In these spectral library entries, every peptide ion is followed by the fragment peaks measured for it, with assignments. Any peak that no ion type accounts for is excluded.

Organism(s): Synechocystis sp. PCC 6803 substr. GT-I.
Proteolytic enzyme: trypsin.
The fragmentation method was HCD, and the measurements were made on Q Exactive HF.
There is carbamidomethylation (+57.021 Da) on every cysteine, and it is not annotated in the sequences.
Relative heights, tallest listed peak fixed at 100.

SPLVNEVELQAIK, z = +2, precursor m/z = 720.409
#1 101.071 1.87 Q immonium
#2 129.102 7.79 y(1)-H2O+
#3 130.086 5.59 y(1)-NH3+
#4 147.113 16.55 y(1)+
#5 157.097 31.67 a(2)+
#6 183.149 12.21 internal-PL-CO
#7 185.092 50.88 b(2)+
#8 185.165 9.69 internal-LV-CO
#9 201.123 2.70 internal-EV-CO
#10 211.145 13.98 internal-PL
#11 213.160 1.46 internal-LV
#12 214.118 1.88 internal-VN
#13 226.081 1.42 internal-NE-H2O
#14 229.119 5.22 internal-EV
#15 242.150 2.26 internal-LQ
#16 244.092 2.17 internal-NE
#17 260.197 6.82 y(2)+
#18 270.181 1.53 a(3)+
#19 280.166 16.60 b(3)-H2O+
#20 298.176 93.46 b(3)+
#21 310.212 8.68 internal-PLV
#22 313.187 2.93 internal-LQA
#23 331.234 14.23 y(3)+
#24 343.161 4.68 internal-VNE
#25 369.249 17.47 a(4)+
#26 379.234 6.16 b(4)-H2O+
#27 397.244 24.01 b(4)+
#28 424.253 1.45 internal-PLVN
#29 441.281 2.48 y(4)-H2O+
#30 442.231 4.13 internal-VNEV
#31 442.266 5.45 y(4)-NH3+
#32 459.293 14.34 y(4)+
#33 472.203 5.64 internal-NEVE
#34 494.260 1.77 b(5)-NH3+
#35 511.287 8.44 b(5)+
#36 553.296 1.71 internal-PLVNE
#37 572.376 14.29 y(5)+
#38 612.334 1.50 a(6)+
#39 623.304 2.63 b(6)-NH3+
#40 640.330 5.86 b(6)+
#41 676.893 12.48 y(12)++
#42 677.392 12.62 y(12)++ isotope
#43 683.408 1.63 y(6)-H2O+
#44 701.419 21.36 y(6)+
#45 711.903 2.44 p-NH3++
#46 739.400 2.23 b(7)+
#47 800.488 28.10 y(7)+
#48 868.438 7.76 b(8)+
#49 929.531 22.12 y(8)+
#50 981.525 2.42 b(9)+
#51 1026.545 7.15 y(9)-NH3+
#52 1043.573 100.00 y(9)+
#53 1125.619 1.77 y(10)-NH3+
#54 1142.642 49.66 y(10)+
#55 1255.728 17.36 y(11)+
Certainty: confident

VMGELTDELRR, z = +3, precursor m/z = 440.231
#1 104.053 6.85 M immonium
#2 112.087 2.11 R-NH3 immonium
#3 159.077 2.27 internal-GE-CO
#4 175.119 11.23 y(1)+
#5 187.071 5.18 internal-GE
#6 189.069 1.92 internal-MG
#7 203.121 35.13 a(2)+
#8 215.139 1.49 internal-LT
#9 222.656 1.36 y(3)++
#10 231.116 5.26 b(2)+
#11 287.177 12.57 y(4)++
#12 300.155 2.04 internal-GEL
#13 318.112 2.78 internal-MGE
#14 344.690 1.21 y(5)++
#15 395.214 3.23 y(6)++
#16 443.244 1.24 y(7)-NH3++
#17 444.304 1.67 y(3)+
#18 451.756 14.18 y(7)++
#19 516.277 4.38 y(8)++
#20 535.783 2.97 y(9)-H2O++
#21 544.789 100.00 y(9)++
#22 556.320 1.54 y(4)-NH3+
#23 573.347 3.78 y(4)+
#24 601.304 1.83 y(10)-H2O++
#25 610.309 52.44 y(10)++
#26 671.347 3.23 y(5)-NH3+
#27 688.374 1.23 y(5)+
#28 772.395 6.36 y(6)-NH3+
#29 789.421 1.93 y(6)+
#30 885.479 2.31 y(7)-NH3+
Certainty: confident

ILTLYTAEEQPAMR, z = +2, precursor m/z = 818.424
#1 136.076 9.50 Y immonium
#2 173.092 1.32 internal-TA
#3 175.119 8.87 y(1)+
#4 187.144 14.86 internal-LT-CO
#5 197.128 3.94 internal-LT-H2O
#6 199.181 35.18 a(2)+
#7 215.139 18.57 internal-LT
#8 227.175 37.01 b(2)+
#9 237.123 2.61 internal-YT-CO
#10 247.108 1.35 internal-YT-H2O
#11 249.160 5.39 internal-LY-CO
#12 265.118 2.91 internal-YT
#13 277.155 6.63 internal-LY
#14 306.160 3.45 y(2)+
#15 310.212 42.16 b(3)-H2O+
#16 328.223 40.70 b(3)+
#17 360.191 4.22 internal-TLY-H2O
#18 377.195 2.13 y(3)+
#19 378.202 11.04 internal-TLY
#20 413.312 4.91 a(4)+
#21 423.296 14.03 b(4)-H2O+
#22 441.307 5.05 b(4)+
#23 457.224 5.47 y(4)-NH3+
#24 474.249 34.89 y(4)+
#25 479.250 2.06 internal-TLYT
#26 491.287 9.72 internal-LTLY
#27 576.376 3.11 a(5)+
#28 585.281 2.29 y(5)-NH3+
#29 586.361 2.94 b(5)-H2O+
#30 589.269 3.36 y(10)-H2O++
#31 598.274 2.70 y(10)++
#32 602.308 20.17 y(5)+
#33 604.369 2.47 b(5)+
#34 645.810 2.67 y(11)-H2O++
#35 687.408 1.95 b(6)-H2O+
#36 696.335 3.82 y(12)-H2O++
#37 713.339 1.57 y(6)-H2O+
#38 731.351 23.41 y(6)+
#39 758.446 1.61 b(7)-H2O+
#40 776.456 1.24 b(7)+
#41 809.421 2.04 p-H2O++
#42 842.385 2.29 y(7)-H2O+
#43 843.371 1.10 y(7)-NH3+
#44 860.393 38.18 y(7)+
#45 913.418 1.59 y(8)-H2O+
#46 931.430 54.74 y(8)+
#47 1014.470 4.35 y(9)-H2O+
#48 1015.455 2.16 y(9)-NH3+
#49 1032.478 100.00 y(9)+
#50 1177.531 7.41 y(10)-H2O+
#51 1195.542 87.70 y(10)+
#52 1290.611 1.24 y(11)-H2O+
#53 1291.613 1.32 y(11)-H2O+ isotope
#54 1308.626 20.53 y(11)+
#55 1391.661 2.46 y(12)-H2O+
#56 1409.673 34.11 y(12)+
#57 1522.748 1.58 y(13)+
Certainty: confident

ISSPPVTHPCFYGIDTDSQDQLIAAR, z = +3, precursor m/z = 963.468
#1 201.124 19.14 b(2)+
#2 216.099 3.23 internal-SQ
#3 217.082 6.65 internal-DT
#4 246.156 26.64 y(2)+
#5 270.145 27.25 b(3)-H2O+
#6 294.181 6.74 internal-PPV
#7 317.193 100.00 y(3)+
#8 332.108 5.98 internal-DTD
#9 430.278 45.34 y(4)+
#10 449.203 3.24 internal-YGID
#11 532.287 18.26 internal-PPVTH
#12 543.361 29.44 y(5)+
#13 654.393 6.62 y(6)-NH3+
#14 671.419 45.04 y(6)+
#15 786.447 59.77 y(7)+
#16 819.436 8.47 b(8)+
#17 897.477 8.25 y(8)-NH3+
#18 914.506 31.10 y(8)+
#19 984.517 7.78 y(9)-NH3+
#20 1001.538 80.91 y(9)+
#21 1035.481 10.49 y(18)++
#22 1095.010 3.84 y(19)-H2O++
#23 1104.012 3.72 y(19)++
#24 1104.518 5.74 y(19)++ isotope
#25 1116.564 56.64 y(10)+
#26 1154.541 5.85 y(20)++
#27 1217.615 53.86 y(11)+
#28 1223.584 3.67 b(11)+
#29 1252.596 31.25 y(22)++
#30 1292.117 6.09 y(23)-H2O++
#31 1301.124 57.18 y(23)++
#32 1314.622 11.98 y(12)-H2O+
#33 1315.624 12.51 y(12)-NH3+
#34 1332.640 85.16 y(12)+
#35 1344.641 31.64 y(24)++
#36 1358.652 3.36 a(12)+
#37 1379.142 3.40 y(25)-H2O++
#38 1379.646 7.23 y(25)-NH3++
#39 1386.651 15.38 b(12)+
#40 1388.156 35.38 y(25)++
#41 1443.674 25.20 b(13)+
#42 1502.745 31.54 y(14)+
#43 1556.751 12.02 b(14)+
#44 1665.803 6.80 y(15)+
#45 1671.777 11.71 b(15)+
#46 2069.962 25.78 y(18)+
Certainty: confident